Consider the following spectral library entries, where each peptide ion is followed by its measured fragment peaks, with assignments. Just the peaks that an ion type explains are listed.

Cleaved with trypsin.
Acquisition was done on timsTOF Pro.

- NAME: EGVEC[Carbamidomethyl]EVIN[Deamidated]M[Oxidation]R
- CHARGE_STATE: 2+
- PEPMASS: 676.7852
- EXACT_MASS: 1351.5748
#MZ|rel. int.|Annotation
268.130|454|b3-H2O
437.174|1000|y3
469.716|409|y7++
550.255|817|y4
575.202|466|b5
583.765|320|y9++
649.324|892|y5
686.249|300|b6-H2O
714.371|329|y6-CH4SO
778.373|680|y6
938.404|292|y7
Probability: 99%